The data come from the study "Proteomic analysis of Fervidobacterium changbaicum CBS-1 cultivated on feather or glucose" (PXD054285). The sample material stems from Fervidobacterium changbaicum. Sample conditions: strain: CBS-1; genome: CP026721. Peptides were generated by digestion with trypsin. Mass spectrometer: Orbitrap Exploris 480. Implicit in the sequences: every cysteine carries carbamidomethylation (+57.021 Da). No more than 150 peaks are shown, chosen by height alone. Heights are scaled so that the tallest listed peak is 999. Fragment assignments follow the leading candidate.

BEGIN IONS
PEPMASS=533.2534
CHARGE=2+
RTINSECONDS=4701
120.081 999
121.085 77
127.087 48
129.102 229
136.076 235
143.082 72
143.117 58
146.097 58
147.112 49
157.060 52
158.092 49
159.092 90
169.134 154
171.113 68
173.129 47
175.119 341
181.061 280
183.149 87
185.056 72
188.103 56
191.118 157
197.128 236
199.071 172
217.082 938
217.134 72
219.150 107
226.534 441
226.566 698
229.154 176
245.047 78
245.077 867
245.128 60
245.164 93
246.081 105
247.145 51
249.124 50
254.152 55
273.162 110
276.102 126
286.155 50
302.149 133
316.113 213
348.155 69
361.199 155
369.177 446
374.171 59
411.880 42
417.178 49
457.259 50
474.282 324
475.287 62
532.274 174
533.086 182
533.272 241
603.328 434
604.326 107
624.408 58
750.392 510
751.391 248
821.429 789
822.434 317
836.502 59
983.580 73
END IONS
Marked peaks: 120.081 is imm F; 121.085 is imm F 13C; 158.092 is y(1)-17; 159.092 is imm W; 175.119 is y(1); 217.082 is a(2); 245.077 is b(2); 246.081 is b(2) 13C; 316.113 is b(3); 348.155 is int. EAF; 361.199 is y(2); 457.259 is y(3)-17; 474.282 is y(3); 475.287 is y(3) 13C; 603.328 is y(4); 604.326 is y(4) 13C; 750.392 is y(5); 751.391 is y(5) 13C; 821.429 is y(6); 822.434 is y(6) 13C
Match: DEAFEIWR - 99%
Modified residues: none
Molecular formula: C49H68N12O15
Calculated monoisotopic mass: 1064.4927 Da
Precursor error: -0.4 ppm
Neutral mass: 1064.492 Da
Termini: one end was not made by the enzyme